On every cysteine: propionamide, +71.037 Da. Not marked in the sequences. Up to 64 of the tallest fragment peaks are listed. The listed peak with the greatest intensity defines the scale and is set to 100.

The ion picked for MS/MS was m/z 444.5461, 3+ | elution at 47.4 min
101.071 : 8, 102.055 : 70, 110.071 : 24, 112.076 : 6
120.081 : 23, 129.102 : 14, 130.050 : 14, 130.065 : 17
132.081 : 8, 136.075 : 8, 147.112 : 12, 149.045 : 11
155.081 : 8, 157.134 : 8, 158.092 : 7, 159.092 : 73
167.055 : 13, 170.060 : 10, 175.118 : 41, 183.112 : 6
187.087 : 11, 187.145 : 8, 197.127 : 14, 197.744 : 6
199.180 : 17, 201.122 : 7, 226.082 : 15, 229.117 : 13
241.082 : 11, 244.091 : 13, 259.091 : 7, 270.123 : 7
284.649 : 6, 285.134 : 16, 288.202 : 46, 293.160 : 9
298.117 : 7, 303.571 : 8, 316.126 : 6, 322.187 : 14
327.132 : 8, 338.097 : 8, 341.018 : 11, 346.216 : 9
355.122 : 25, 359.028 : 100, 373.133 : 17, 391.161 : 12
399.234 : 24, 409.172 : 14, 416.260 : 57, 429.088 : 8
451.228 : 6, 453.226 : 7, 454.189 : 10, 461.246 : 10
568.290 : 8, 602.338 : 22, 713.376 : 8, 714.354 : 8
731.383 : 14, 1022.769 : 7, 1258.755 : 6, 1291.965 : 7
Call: ENEVEEWQLR
Confidence: 99%
Molecular formula: C57H86N16O21; Calculated monoisotopic mass: 1330.6153 Da; Mass error: +0.8 ppm; Bonds covered: 7 of 9; Source protein: Ezrin (EZR, P31976); Position in protein: 439-448; Taxon: Bos taurus
Marked peaks: 159.09 -> imm. W, 102.06 -> a(1), 416.26 -> y(3), 288.20 -> y(2), 175.12 -> y(1), 355.12 -> b(3)-H2O, 399.23 -> y(3)-NH3, 602.34 -> y(4), 373.13 -> b(3), 226.08 -> b(2)-H2O, 731.38 -> y(5), 229.12 -> int. EV, 244.09 -> b(2), 241.08 -> int. EE-H2O, 454.19 -> b(4)-H2O, 293.16 -> y(4)-NH3++, 101.07 -> imm. Q, 713.38 -> y(5)-H2O, 714.35 -> y(5)-NH3, 158.09 -> y(1)-NH3, 201.12 -> int. EV-CO, 259.09 -> int. EE, 298.12 -> int. EW-H2O, 316.13 -> int. EW

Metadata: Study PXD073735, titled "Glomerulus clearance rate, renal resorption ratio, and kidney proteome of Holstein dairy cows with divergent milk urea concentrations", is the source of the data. Sample from Bos taurus. The proteins were cleaved with trypsin. What were the spectra measured on? Q Exactive HF.